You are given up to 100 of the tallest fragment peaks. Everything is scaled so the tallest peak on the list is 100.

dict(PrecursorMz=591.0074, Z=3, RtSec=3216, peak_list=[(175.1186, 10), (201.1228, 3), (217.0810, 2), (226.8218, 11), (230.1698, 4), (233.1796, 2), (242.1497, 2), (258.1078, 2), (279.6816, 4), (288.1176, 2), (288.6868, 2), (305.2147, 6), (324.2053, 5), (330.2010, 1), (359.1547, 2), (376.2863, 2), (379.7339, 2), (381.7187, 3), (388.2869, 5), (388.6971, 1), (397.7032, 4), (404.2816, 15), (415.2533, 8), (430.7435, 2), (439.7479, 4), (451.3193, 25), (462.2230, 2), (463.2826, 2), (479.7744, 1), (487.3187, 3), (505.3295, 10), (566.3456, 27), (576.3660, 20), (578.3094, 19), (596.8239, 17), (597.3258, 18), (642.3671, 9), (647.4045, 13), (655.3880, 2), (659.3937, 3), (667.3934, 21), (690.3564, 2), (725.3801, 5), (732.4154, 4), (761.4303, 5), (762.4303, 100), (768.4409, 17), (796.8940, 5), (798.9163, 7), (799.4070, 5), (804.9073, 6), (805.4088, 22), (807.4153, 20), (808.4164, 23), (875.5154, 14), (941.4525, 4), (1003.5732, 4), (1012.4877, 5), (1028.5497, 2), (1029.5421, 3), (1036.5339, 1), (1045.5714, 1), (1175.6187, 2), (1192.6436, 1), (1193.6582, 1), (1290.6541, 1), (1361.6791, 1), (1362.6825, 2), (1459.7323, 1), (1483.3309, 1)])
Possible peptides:
#1 [TMTpro]-VTAADIQTTDK[TMTpro], probability 99%
PTMs: a TMTpro tag on the N-terminus and a TMTpro tag on K11
Molecular formula: C64[13C]14H133N15[15N]4O26
Cleavages seen: 10 of 10
Protein match: DNA-directed RNA polymerase subunit alpha (rpoA, Q6MJ36)
Residues: 116-126
Protein's organism: Bdellovibrio bacteriovorus
Interpreted peaks: 451.3193 y1 +K[TMTpro]; 566.3456 y2 +D; 667.3934 y3 +T; 768.4409 y4 +T; 404.2816 b1 +[TMTpro]-V; 505.3295 b2 +T; 576.3660 b3 +A; 647.4045 b4 +A; 762.4303 b5 +D; 875.5154 b6 +I; 1003.5732 b7 +Q; 439.7479 y5-H2O^2; 487.3187 b2-H2O; 376.2863 a1; 217.0810 internal TD; 242.1497 internal IQ; 258.1078 internal AAD; 359.1547 internal TAAD; 305.2147 cleaved tag

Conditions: Organism: Bdellovibrio bacteriovorus HD100. Sample details: strain: HD100 and K-12 MG1655; material: cell pellet; genotype: wild type; medium: Ca/HEPES buffer. The proteins had been digested by trypsin. Measured on Orbitrap Fusion Lumos.